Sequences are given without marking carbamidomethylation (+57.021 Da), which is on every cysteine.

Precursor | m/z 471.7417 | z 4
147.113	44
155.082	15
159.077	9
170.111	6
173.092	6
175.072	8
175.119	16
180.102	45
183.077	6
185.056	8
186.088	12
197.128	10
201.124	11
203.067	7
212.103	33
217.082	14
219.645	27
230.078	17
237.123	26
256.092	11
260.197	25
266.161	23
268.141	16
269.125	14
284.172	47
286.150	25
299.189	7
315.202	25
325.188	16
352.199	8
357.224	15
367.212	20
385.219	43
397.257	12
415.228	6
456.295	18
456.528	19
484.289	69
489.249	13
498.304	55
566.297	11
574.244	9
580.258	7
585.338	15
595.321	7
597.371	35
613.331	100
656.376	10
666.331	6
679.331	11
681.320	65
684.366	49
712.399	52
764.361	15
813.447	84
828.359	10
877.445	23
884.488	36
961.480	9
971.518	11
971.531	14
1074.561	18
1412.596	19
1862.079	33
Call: ERVVEANDSATDVTLHK
Est. probability: 99%
Error: -0.4 ppm
Explained intensity: 63%
Identified fragments: [(147.113, "y1"), (155.082, "internal AT-H2O"), (159.077, "internal SA"), (173.092, "internal AT"), (175.072, "internal DS-CO"), (185.056, "internal DS-H2O"), (186.088, "internal AN"), (201.124, "internal VT"), (203.067, "internal DS"), (217.082, "internal TD"), (230.078, "internal ND"), (266.161, "y2-H2O"), (268.141, "b2-H2O"), (269.125, "b2-NH3"), (284.172, "y2"), (286.150, "b2"), (299.189, "y5²⁺"), (352.199, "internal TLH"), (357.224, "a3"), (367.212, "b3-H2O"), (385.219, "b3"), (397.257, "y3"), (456.295, "a4"), (484.289, "b4"), (498.304, "y4"), (585.338, "a5"), (595.321, "b5-H2O"), (597.371, "y5"), (613.331, "b5"), (656.376, "a6"), (684.366, "b6"), (712.399, "y6"), (813.447, "y7"), (884.488, "y8"), (971.518, "y9")]

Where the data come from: Sampled organism(s): Caenorhabditis elegans. The sample: material: whole worm lysate, RNA bait pulldown; time: gravid adult; medium: NGM plates with E. coli HB101. Proteins were cut into peptides with trypsin. Data were collected on Q Exactive. Multiply charged fragments may be listed at their singly charged m/z, since the data were charge-deconvoluted.